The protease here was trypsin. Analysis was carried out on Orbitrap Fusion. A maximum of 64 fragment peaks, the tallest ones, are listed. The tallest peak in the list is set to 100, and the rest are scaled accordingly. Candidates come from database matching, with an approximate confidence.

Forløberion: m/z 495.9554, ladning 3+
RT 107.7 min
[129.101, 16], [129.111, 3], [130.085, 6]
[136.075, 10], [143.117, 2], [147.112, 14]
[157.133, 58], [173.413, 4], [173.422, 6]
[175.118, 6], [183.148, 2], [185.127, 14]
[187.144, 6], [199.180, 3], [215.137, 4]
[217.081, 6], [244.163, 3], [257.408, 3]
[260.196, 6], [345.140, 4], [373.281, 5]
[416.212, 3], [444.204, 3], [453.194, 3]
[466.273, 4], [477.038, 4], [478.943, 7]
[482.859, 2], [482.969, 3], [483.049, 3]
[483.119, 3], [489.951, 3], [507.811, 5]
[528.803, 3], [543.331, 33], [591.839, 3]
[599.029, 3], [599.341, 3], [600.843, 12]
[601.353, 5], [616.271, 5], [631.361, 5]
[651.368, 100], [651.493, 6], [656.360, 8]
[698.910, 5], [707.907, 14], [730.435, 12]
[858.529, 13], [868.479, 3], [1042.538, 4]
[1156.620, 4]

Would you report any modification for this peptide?
No, none to report.

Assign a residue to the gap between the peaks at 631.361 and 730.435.
Delta = 99.074; match: valine (V) (residue mass 99.068).

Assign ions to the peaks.
y1 +K 147.112, y2 +L 260.196, y3 +L 373.281, y3++ 187.144, y5 +EE 631.361, y6 +V 730.435, y7 +K 858.529, y9++ +GV 507.811, y10++ +A 543.331, y11++ +D 600.843, y12++ +T 651.368, y13++ +L 707.907, b2 +AL 185.127, y1-H2O 129.101, y1-NH3 130.085, y11-H2O++ 591.839, y13-H2O++ 698.910, a2 157.133, precursor-H2O+++ 489.951, int LT 215.137, int TD 217.081, int TDAG 345.140

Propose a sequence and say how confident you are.
ALTDAGVKVEELLK (0.99)

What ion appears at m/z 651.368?
m/z 651.368: y12++, the last 12 residues (TDAGVKVEELLK), charge 2+.

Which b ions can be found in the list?
b2.

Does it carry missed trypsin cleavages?
1; cleavage was missed after K8.